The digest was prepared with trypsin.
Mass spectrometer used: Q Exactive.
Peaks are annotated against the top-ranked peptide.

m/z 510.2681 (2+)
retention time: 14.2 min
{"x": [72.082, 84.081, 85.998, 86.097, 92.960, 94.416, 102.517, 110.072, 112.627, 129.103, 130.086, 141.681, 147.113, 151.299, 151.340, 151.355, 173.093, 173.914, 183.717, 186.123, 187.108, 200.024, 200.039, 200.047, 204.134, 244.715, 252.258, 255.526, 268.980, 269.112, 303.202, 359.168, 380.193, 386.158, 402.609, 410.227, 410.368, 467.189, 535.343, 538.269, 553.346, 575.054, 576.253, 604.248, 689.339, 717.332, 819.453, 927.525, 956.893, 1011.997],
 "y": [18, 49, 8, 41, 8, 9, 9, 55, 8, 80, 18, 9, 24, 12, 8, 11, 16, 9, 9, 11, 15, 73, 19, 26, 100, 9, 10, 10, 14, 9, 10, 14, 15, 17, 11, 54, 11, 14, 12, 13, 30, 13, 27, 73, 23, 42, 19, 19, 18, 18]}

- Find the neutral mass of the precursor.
  1018.522 Da, from (m/z − 1.00728) × 2.

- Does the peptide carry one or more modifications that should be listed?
  No, none to report.

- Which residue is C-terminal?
  K (lysine).

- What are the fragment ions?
  y1	147.113
y2	204.134
y3	303.202
y5	553.346
y7	819.453
y7(2+)	410.227
b4	467.189
b5	604.248
b6	717.332
b6(2+)	359.168
y1-H2O	129.103
y1-NH3	130.086
y2-H2O	186.123
y2-NH3	187.108
a2	173.093
a5	576.253
a6	689.339
internal EHL	380.193
imm. V	72.082
imm. K-NH3	84.081
imm. L/I	86.097
imm. H	110.072

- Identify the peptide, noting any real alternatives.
  AEHEHLVGK
Posterior probability: 0.99
Other contenders: none close

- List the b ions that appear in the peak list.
  b4, b5 and b6.

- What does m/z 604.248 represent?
  m/z 604.248 is assigned as b5, that is, the first 5 residues (AEHEH), charge 1+.

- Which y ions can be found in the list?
  y1, y2, y3, y5 and y7.

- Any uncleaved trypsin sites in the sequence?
  No missed sites.